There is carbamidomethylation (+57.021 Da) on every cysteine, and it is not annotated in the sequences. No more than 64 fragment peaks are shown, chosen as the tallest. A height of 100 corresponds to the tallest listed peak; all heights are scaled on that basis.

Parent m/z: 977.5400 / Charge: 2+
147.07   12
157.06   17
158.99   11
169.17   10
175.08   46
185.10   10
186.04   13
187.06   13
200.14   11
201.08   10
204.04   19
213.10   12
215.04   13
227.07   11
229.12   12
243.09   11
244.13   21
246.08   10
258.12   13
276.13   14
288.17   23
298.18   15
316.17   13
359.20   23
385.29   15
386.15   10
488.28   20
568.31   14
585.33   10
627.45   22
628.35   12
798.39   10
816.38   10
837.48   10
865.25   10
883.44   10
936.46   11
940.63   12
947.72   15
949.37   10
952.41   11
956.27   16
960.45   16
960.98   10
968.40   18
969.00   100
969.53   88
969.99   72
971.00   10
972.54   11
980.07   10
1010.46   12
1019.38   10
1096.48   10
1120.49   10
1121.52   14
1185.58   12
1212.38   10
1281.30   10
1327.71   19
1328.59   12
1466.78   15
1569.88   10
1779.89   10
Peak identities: y1 +R at 175.08, y2 +A at 246.08, y3 +L at 359.20, y4 +E at 488.28, y7 +AKE at 816.38, y10 +LQQ at 1185.58, y12 +AA at 1327.71, y14 +LE at 1569.88, b3 +RVE at 385.29, b5 +LE at 627.45, b9 at 1010.46, b13 at 1466.78, b16 +ELA at 1779.89, y1-H2O at 157.06, y2-NH3 at 229.12, b10-NH3 at 1121.52, y7-H2O or b14++ at 798.39, precursor-H2O++ at 969.00, precursor-NH3++ at 969.53, b5 iso1 at 628.35, y12 iso1 at 1328.59
Rank 1: RVELEAALQQAKEELAR (99%)
PTMs: none | Formula: C83H144N26O28 | Error: +0.6 ppm | Explained intensity: 45% | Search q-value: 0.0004 | Protein match: Keratin, type II cytoskeletal 4 (KRT4, P19013) | Taxon: Homo sapiens | Measured neutral mass: 1953.065 Da | Order not fixed by the main ion series: R1-E3, L4-E5, L8-Q9, A11-E13

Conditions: Species: Homo sapiens. Experimental condition: material: cervical cytology cells (ThinPrep liquid-based sample); method: Orbitrap Fusion, DDA. Digestion: trypsin. Fragments were measured at unit resolution, so match them within 0.5 m/z.